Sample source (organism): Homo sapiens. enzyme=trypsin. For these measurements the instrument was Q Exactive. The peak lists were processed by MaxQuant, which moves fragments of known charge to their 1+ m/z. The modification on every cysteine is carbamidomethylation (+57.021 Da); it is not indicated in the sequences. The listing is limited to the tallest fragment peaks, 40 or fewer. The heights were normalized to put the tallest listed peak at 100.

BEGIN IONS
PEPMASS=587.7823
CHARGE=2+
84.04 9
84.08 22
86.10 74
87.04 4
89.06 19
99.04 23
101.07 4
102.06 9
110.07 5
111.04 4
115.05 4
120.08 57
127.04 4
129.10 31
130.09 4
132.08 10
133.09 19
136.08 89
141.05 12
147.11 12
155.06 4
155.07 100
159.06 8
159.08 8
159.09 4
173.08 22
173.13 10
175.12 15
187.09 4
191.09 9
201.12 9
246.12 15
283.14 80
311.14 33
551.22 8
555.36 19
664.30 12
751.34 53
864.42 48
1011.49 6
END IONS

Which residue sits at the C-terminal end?
Residue: arginine (R).

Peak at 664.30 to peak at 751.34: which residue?
It works out to 87.04, which fits serine (S) (residue mass 87.03).

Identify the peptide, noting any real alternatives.
#1 YFLSIECSR	99%

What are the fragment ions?
imm(E-18): 84.04
imm(L/I): 86.10
imm(E): 102.06
imm(F): 120.08
imm(Y): 136.08
int. LS-28: 173.13
y1: 175.12
int. LS: 201.12
a2: 283.14
b2: 311.14
y4: 551.22
y5: 664.30
y6: 751.34
y7: 864.42
y8: 1011.49

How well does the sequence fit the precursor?
Since the calculated m/z is 587.7817, the error works out to +1.0 ppm.

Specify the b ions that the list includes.
b2.

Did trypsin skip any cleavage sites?
None were missed.